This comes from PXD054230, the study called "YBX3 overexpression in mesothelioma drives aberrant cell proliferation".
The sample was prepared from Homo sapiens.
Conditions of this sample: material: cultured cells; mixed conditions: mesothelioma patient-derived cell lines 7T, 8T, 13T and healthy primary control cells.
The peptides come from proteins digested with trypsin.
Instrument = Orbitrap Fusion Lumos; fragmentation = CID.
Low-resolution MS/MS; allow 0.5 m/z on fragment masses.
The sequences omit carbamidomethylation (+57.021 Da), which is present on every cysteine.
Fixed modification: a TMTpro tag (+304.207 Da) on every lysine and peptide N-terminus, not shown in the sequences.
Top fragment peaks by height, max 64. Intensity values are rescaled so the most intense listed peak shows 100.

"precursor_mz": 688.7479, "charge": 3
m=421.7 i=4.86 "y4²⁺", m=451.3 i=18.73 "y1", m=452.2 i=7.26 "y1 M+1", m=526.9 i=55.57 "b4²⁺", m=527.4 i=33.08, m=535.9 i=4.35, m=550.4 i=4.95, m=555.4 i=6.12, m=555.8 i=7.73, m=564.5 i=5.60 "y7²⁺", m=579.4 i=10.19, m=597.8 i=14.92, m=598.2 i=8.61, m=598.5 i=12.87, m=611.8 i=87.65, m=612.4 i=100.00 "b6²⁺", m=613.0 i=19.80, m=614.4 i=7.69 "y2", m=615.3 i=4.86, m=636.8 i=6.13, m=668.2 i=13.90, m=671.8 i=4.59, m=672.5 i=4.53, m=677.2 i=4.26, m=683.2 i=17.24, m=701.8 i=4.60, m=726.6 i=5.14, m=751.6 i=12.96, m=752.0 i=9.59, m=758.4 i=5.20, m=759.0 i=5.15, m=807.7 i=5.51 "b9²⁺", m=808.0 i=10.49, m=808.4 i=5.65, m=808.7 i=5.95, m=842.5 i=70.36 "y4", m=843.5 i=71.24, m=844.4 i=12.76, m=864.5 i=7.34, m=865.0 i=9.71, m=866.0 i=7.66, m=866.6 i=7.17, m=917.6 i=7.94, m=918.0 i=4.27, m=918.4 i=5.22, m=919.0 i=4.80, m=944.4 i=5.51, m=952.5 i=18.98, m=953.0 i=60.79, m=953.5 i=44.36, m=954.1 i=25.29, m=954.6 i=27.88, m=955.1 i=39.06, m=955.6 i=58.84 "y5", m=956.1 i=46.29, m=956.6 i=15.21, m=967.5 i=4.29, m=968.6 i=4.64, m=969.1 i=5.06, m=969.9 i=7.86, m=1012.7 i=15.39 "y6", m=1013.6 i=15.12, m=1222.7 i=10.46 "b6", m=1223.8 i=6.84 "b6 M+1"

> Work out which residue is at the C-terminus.
The residue is lysine (K).

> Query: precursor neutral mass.
Neutral mass: 2063.222 Da; formula: (m/z − 1.00728) × 3.

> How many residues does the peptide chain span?
10 residues long.

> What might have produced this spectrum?
LKSDGIPMYK, probability 0.98